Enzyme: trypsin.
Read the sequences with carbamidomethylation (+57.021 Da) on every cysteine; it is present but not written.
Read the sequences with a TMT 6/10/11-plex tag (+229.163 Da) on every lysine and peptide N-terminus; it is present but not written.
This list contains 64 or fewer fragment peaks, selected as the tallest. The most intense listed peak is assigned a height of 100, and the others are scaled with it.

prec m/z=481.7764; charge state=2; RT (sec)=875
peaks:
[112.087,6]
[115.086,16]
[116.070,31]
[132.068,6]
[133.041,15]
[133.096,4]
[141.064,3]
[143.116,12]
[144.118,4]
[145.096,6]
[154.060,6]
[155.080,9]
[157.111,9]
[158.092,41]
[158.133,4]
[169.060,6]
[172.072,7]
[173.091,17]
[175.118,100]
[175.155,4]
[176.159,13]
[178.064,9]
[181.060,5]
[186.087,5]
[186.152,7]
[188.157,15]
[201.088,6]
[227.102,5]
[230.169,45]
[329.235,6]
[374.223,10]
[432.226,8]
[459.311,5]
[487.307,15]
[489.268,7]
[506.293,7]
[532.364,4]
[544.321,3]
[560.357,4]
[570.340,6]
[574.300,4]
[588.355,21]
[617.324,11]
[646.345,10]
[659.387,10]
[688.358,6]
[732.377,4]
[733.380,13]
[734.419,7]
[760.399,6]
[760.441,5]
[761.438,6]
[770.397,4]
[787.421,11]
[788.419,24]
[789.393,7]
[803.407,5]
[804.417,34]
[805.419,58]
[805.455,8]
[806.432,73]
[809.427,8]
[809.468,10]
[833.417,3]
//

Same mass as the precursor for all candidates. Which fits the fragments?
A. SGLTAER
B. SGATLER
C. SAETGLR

A: SGLTAER. Matched b and y ion counts: 6 for A, 4 for B and 2 for C.

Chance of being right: 98%
Annotated peaks: {"175.118": "y1", "646.345": "y6", "374.223": "b2", "487.307": "b3", "588.355": "b4", "659.387": "b5", "158.092": "y1-NH3", "570.340": "b4-H2O", "459.311": "a3", "560.357": "a4", "112.087": "imm R-NH3", "230.169": "tag ion"}